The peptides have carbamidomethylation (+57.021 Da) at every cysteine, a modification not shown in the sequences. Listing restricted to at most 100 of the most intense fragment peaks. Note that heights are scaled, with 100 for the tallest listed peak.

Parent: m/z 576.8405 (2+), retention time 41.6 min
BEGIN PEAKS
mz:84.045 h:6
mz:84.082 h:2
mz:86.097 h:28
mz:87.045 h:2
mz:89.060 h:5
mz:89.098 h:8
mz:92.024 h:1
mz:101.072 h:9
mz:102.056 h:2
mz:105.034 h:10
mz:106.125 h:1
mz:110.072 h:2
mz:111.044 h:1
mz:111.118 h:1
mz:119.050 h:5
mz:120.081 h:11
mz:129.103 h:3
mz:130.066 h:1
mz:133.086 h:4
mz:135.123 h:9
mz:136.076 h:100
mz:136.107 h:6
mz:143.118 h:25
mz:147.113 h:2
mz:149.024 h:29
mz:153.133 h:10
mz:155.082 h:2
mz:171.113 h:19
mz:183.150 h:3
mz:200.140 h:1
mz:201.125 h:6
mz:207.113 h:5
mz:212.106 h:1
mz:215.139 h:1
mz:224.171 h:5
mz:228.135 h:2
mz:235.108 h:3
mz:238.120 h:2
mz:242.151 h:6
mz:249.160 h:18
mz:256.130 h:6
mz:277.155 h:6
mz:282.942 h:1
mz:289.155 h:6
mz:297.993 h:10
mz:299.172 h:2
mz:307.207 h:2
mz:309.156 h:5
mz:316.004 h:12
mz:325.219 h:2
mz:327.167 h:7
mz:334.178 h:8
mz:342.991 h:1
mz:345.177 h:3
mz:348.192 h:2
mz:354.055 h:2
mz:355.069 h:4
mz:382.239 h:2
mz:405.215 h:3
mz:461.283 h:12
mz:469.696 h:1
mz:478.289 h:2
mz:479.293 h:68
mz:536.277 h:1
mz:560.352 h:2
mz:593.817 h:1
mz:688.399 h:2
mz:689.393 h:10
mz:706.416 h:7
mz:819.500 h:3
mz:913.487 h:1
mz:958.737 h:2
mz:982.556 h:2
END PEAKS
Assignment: VAYLQVPGTAK(+6.02)
Assignment confidence: 99%
PTMs: a heavy SILAC label on K11; Chemical formula: C47[13C]6H87N13O15; Calculated mass: 1151.6646 Da; Precursor error: +1.6 ppm; Backbone bonds with an ion: 8 of 10; From protein: Calcium-activated chloride channel regulator 1 (Clca1, Q9D7Z6); Species: Mus musculus; Residues the ladder does not order: V1-A2, Q5-V6
Annotation:
84.045 → imm. Q-NH3
86.097 → imm. L/I
101.072 → imm. Q
135.123 → y1-H2O
136.076 → imm. Y
136.107 → y1-NH3
143.118 → a2
153.133 → y1
155.082 → internal-PG
171.113 → b2
200.140 → internal-QV-CO
207.113 → internal-AY-CO
224.171 → y2
228.135 → internal-QV
235.108 → internal-AY
238.120 → internal-PGT-H2O
242.151 → internal-LQ
249.160 → internal-YL-CO
256.130 → internal-PGT
277.155 → internal-YL
307.207 → y3-H2O
325.219 → y3
327.167 → internal-PGTA
334.178 → b3
348.192 → internal-AYL
382.239 → y4
405.215 → internal-YLQ
461.283 → y5-H2O
479.293 → y5
560.352 → y6-H2O
688.399 → y7-H2O
689.393 → y7-NH3
706.416 → y7
819.500 → y8
982.556 → y9

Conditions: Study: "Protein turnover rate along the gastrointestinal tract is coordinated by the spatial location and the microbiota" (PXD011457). The sample derives from Mus musculus. The enzyme used for digestion was trypsin. MS/MS fragmentation: HCD.